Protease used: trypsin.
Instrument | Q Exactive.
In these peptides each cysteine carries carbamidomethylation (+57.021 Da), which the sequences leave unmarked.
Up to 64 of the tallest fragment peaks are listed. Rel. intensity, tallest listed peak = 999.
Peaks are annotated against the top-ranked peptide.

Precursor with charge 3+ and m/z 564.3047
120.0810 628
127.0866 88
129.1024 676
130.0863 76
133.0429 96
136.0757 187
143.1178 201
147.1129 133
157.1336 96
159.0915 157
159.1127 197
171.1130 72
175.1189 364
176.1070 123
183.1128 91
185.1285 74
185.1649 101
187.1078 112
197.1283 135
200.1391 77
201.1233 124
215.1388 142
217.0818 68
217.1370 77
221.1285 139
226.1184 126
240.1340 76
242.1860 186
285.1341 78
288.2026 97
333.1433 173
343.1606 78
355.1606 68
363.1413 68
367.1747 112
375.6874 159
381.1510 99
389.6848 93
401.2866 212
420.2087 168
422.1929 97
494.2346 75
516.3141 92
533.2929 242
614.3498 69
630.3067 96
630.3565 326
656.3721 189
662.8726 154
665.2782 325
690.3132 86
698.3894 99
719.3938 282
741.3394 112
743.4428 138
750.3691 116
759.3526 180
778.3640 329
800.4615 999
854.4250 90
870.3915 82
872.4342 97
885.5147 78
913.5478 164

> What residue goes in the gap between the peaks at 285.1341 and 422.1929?
Difference 137.0588, in line with histidine (H) (residue mass 137.0589).

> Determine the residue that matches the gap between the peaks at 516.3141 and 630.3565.
Observed difference: 114.0424. Matching residue: asparagine (N). Residue mass: 114.0429.

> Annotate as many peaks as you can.
120.0810: Imm-F, 175.1189: y1+, 285.1341: b2+, 288.2026: y2+, 333.1433: b5++, 343.1606: internal-IND, 363.1413: internal-HEN-H2O, 381.1510: internal-HEN, 389.6848: b6++, 401.2866: y3+, 422.1929: b3+, 494.2346: internal-HENI, 516.3141: y4+, 630.3565: y5+, 665.2782: b5+, 743.4428: y6+, 750.3691: a6+, 778.3640: b6+, 800.4615: y7+, 913.5478: y8+

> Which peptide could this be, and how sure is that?
FHHENIIGINDILR, 99%

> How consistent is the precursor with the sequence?
m/z calculated: 564.3056. Resulting error: -1.7 ppm.

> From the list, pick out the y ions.
y1, y2, y3, y4, y5, y6, y7 and y8.

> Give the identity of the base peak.
It is y7+ at m/z 800.4615: the last 7 residues (GINDILR), charge 1+.

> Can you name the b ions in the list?
b2, b3, b5 and b6.